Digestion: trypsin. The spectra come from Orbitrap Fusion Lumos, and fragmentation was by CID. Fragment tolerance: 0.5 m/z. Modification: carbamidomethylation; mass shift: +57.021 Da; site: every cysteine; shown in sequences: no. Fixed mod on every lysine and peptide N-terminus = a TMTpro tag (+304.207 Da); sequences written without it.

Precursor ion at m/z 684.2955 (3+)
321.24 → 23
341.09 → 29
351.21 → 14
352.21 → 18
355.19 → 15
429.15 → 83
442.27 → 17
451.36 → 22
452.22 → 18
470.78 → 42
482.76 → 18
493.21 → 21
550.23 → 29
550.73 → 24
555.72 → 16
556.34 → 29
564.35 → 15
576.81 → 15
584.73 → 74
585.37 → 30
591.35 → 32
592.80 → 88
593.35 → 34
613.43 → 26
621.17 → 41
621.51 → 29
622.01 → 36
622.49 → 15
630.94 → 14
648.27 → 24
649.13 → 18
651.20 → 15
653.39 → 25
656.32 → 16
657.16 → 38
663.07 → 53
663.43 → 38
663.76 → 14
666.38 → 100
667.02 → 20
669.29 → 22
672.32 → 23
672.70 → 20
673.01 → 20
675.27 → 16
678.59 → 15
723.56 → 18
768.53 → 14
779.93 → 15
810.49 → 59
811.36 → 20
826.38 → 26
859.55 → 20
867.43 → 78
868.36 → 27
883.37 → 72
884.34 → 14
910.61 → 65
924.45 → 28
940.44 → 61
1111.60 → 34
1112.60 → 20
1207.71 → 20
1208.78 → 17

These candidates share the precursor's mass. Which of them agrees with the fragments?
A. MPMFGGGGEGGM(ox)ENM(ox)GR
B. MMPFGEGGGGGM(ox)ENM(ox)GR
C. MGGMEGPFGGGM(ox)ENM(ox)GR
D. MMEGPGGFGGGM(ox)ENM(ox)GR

C, which is MGGMEGPFGGGM(ox)ENM(ox)GR. Matched b and y ions by option: 8 for A, 11 for B, 14 for C and 9 for D.

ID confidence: 98%
Assignments:
493.21  y4
826.38  y7
883.37  y8
442.27  y8 2+
940.44  y9
470.78  y9 2+
592.80  y11 2+
621.17  y12 2+
810.49  b5
867.43  b6
1111.60  b8
556.34  b8 2+
584.73  b9 2+
613.43  b10 2+
910.61  b15 2+
653.39  a4
779.93  y15 2+ or b13 2+
678.59  prec-H2O 3+
811.36  b5 isotope
868.36  b6 isotope
884.34  y8 isotope
1112.60  b8 isotope